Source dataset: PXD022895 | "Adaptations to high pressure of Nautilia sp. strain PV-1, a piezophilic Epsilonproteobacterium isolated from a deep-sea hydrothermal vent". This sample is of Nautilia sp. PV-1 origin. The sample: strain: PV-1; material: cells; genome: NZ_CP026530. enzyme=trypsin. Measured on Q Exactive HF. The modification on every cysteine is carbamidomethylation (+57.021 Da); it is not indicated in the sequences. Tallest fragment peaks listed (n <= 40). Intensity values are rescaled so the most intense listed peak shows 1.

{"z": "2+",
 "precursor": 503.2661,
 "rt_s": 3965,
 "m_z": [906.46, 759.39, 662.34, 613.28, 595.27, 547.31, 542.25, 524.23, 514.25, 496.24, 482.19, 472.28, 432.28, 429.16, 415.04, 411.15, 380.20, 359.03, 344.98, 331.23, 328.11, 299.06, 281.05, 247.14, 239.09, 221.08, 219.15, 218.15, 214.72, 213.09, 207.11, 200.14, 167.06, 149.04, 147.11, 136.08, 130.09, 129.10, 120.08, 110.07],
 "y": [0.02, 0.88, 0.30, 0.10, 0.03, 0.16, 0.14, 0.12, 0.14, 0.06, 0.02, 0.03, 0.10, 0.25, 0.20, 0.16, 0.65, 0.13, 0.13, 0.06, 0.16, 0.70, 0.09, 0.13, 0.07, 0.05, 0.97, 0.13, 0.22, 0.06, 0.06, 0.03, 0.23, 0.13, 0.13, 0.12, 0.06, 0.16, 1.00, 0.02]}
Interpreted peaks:
| m/z | ion |
|---|---|
| 147.11 | y1 +K |
| 218.15 | y2 +A |
| 331.23 | y3 +I |
| 432.28 | y4 +T |
| 547.31 | y5 +D |
| 662.34 | y6 +D |
| 759.39 | y7 +P |
| 380.20 | y7++ |
| 906.46 | y8 +F |
| 247.14 | b2 +VF |
| 129.10 | y1-H2O |
| 130.09 | y1-NH3 |
| 200.14 | y2-H2O |
| 219.15 | a2 |
| 213.09 | int(PD) |
| 328.11 | int(PDD) |
| 429.16 | int(PDDT) |
| 542.25 | int(PDDTI) |
| 613.28 | int(PDDTIA) |
| 120.08 | imm. F |
First choice: VFPDDTIAK (99%)
Mods: none
Molecular formula: C46H72N10O15
Theoretical neutral mass: 1004.5179 Da
Precursor mass error: -0.2 ppm
Matched intensity: 67%
Bonds covered: 8 of 8
From protein: Inosine-5'-monophosphate dehydrogenase (guaB, B9L902)
Position in protein: 99-107
Measured neutral mass: 1004.518 Da